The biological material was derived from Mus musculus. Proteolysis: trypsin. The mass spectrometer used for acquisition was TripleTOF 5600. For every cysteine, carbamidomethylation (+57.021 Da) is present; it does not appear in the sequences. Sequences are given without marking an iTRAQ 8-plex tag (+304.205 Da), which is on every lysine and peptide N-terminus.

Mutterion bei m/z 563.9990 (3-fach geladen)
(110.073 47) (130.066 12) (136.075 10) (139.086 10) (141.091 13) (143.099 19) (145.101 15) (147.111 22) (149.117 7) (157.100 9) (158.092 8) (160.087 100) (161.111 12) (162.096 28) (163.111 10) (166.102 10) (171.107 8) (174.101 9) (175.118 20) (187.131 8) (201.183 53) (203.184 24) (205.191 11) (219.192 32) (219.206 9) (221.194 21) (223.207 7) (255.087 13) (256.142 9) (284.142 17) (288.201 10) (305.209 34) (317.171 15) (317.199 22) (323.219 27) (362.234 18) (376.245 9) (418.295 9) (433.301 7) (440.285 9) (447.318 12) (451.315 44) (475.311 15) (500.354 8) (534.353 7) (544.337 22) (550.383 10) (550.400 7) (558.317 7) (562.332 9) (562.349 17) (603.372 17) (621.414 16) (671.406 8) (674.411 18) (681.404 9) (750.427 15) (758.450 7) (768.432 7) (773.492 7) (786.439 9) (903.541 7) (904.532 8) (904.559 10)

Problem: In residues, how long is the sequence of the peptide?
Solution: The peptide has 10 residues.

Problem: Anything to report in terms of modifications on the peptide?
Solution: No modification to report.

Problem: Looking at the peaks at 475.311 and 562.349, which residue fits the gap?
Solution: The two peaks differ by 87.038; this matches serine (S), residue mass 87.032.

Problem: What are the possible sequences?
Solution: GLSHSPWAVK 99%

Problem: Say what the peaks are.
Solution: y1 at 451.315 | y2 at 550.383 | y3 at 621.414 | y5 at 904.559 | b1 at 362.234 | b2 at 475.311 | b3 at 562.349 | b5 at 786.439 | b3-H2O at 544.337 | b4-H2O at 681.404 | b5-H2O at 768.432 | a2 at 447.318 | a3 at 534.353 | precursor-NH3(3+) at 558.317 | H immonium at 110.073 | whole tag at 305.209